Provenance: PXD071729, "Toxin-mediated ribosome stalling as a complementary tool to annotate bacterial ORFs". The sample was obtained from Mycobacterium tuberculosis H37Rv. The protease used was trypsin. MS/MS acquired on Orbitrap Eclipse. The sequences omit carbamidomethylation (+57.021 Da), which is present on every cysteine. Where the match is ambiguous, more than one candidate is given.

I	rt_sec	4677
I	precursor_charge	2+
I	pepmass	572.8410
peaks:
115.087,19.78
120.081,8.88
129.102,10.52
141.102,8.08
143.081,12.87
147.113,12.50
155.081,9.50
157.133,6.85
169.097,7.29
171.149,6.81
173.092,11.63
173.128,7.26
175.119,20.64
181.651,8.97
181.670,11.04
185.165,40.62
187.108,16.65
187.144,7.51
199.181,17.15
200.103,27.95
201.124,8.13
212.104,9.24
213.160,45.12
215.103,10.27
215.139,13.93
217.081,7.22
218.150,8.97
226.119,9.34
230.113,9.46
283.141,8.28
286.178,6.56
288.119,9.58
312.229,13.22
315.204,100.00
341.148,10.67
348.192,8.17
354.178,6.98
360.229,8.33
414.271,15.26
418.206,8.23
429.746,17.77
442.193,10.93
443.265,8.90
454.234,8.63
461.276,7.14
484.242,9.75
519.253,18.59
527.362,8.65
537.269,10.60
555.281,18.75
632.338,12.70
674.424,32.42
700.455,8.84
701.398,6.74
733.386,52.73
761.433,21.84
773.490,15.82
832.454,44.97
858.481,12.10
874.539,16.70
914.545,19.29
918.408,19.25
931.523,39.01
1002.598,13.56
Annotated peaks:
115.087  a2
120.081  imm F
129.102  y1-H2O
143.081  b2
147.113  y1
200.103  b3
201.124  y2-NH3
212.104  internal-GAT-H2O
218.150  y2
230.113  internal-GAT
315.204  y3
348.192  internal-TVF
354.178  b5-H2O
360.229  internal-VFL
414.271  y4
461.276  internal-TVFL
674.424  y6
773.490  y7
874.539  y8
1002.598  y10
Suggested sequence: AAGATVFLVPAK, probability 0.99
Mass error: +2.0 ppm
Matched intensity: 34%
Cleavages seen: 9 of 11
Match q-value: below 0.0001
Species: Mycobacterium tuberculosis
Neutral mass: 1143.667 Da
Order not fixed by the main ion series: F7-L8
Apparently also in the isolation window: VLVVTLTGGER/2 at m/z 572.34, with y1 175.119, b2 213.160, b3 312.229, y4 418.206, y5 519.253, y6 632.338, y7 733.386, y8 832.454, y9 931.523